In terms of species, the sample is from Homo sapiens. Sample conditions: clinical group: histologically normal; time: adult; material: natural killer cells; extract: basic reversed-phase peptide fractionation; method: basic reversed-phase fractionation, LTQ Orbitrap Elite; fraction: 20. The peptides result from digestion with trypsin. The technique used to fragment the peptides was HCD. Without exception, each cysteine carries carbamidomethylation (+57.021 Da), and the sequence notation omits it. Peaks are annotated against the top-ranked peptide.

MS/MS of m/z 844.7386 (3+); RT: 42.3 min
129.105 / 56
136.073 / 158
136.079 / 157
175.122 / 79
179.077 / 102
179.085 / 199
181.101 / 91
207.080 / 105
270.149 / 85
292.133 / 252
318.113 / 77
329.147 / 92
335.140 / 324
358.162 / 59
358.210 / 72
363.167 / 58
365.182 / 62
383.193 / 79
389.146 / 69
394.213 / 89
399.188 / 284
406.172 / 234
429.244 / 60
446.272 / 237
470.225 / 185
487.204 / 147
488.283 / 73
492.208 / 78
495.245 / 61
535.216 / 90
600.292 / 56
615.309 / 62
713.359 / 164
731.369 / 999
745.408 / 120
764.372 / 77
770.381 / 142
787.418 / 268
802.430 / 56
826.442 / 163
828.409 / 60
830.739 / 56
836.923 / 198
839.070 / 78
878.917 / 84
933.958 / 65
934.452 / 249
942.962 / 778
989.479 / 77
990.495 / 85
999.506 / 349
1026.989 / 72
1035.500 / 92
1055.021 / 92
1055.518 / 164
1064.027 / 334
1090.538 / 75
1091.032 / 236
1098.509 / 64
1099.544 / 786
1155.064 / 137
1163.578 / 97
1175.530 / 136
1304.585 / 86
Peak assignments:
787.418 y6
394.213 y6++
989.479 y8
495.245 y8++
1304.585 y11
836.923 y14++
942.962 y16++
999.506 y17++
1064.027 y18++
1099.544 y19++
1163.578 y20++
335.140 b2
406.172 b3
535.216 b4
828.409 y14-NH3++
933.958 y16-H2O++
934.452 y16-NH3++
990.495 y17-H2O++
1055.021 y18-H2O++
1055.518 y18-NH3++
1090.538 y19-H2O++
1091.032 y19-NH3++
1155.064 y20-NH3++
318.113 b2-NH3
389.146 b3-NH3
839.070 precursor-NH3+++
329.147 int QAE
Sequences that fit:
* [Carbamyl]-YQAEIPDRLVEGESDNRNQQK (prob. 99%)
PTMs: carbamylation on the N-terminus | Error: -2.4 ppm | Intensity explained: 51% | Bond coverage: 9 of 20 | From protein: Metastasis-associated protein MTA2 (MTA2, O94776) | Residues: 153-173 | Protein's organism: Homo sapiens | Neutral mass: 2531.194 Da | Residues the ladder does not order: P6-D7, R8-V10, E11-E13, S14-D15, N16-K21